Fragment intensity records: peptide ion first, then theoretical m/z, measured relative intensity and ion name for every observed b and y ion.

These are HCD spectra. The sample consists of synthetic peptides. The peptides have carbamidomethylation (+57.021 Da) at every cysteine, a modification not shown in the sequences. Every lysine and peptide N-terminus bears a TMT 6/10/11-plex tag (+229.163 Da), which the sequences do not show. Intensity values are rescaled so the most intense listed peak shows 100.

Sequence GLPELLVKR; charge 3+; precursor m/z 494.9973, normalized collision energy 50
175.119 47 y1+
287.192 64 b1+
316.226 2 y3++
372.768 1 y4++
400.276 100 b2+
429.310 4 y5++
497.328 6 b3+
532.377 2 y2+
542.358 6 y7++
626.371 62 b4+
631.445 3 y3+
739.455 15 b5+
744.529 3 y4+
852.539 4 b6+
857.613 3 y5+
986.656 2 y6+
1083.709 5 y7+

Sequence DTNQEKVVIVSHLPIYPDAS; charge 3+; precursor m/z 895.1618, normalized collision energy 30
345.197 20 b1+
389.167 63 y4+
552.230 29 y5+
587.827 11 b6++
637.361 17 b7++
686.895 31 b8++
743.438 43 b9++
762.367 29 y7+
792.972 49 b10++
836.488 100 b11++
905.017 74 b12++
961.559 89 b13++
1010.086 9 b14++
1066.628 17 b15++
1148.159 17 b16++

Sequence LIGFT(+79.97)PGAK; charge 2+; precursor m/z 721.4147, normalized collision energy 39
301.197 2 y4++
343.254 85 b1+
376.276 28 y1+
447.313 10 y2+
456.338 36 b2+
504.334 10 y3+
513.360 25 b3+
601.387 100 y4+
660.428 12 b4+

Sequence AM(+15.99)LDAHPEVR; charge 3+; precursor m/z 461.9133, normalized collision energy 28
175.119 4 y1+
250.645 10 y4++
274.187 18 y2+
301.207 2 b1+
319.174 10 y5++
354.693 32 y6++
403.230 2 y3+
412.206 1 y7++
442.729 17 b6++
448.243 4 b2+
500.283 100 y4+
542.266 1 y9++
555.776 7 b8++
561.327 2 b3+
605.310 2 b9++
637.342 4 y5+
676.354 28 b4+
708.379 2 y6+
747.391 22 b5+
884.450 2 b6+

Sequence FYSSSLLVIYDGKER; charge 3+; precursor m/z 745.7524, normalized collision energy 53
175.119 69 y1+
304.162 9 y2+
331.213 3 y3++
359.724 16 y4++
377.239 100 b1+
540.302 54 b2+
627.334 40 b3+
714.366 49 b4+
718.441 27 y4+
801.398 62 b5+
833.468 3 y5+
914.482 13 b6+
996.531 3 y6+
1027.566 2 b7+

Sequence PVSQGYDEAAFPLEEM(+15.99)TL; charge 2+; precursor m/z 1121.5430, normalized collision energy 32
233.150 10 y2+
380.185 15 y3+
426.291 31 b2+
509.228 6 y4+
513.323 11 b3+
638.270 5 y5+
641.382 21 b4+
698.403 11 b5+
848.407 92 y7+
861.467 18 b6+
976.494 36 b7+
995.475 15 y8+
1105.536 28 b8+
1176.573 43 b9+
1247.611 100 b10+
1394.679 99 b11+
1491.732 1 b12+
1604.816 5 b13+
1733.858 4 b14+

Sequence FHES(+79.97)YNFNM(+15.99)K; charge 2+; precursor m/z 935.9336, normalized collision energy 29
376.276 53 y1+
377.239 100 b1+
514.298 77 b2+
523.311 13 y2+
637.354 15 y3+
643.340 71 b3+
747.818 12 y9++
784.422 15 y4+
898.465 18 y5+
1061.529 21 y6+
1234.513 6 b7+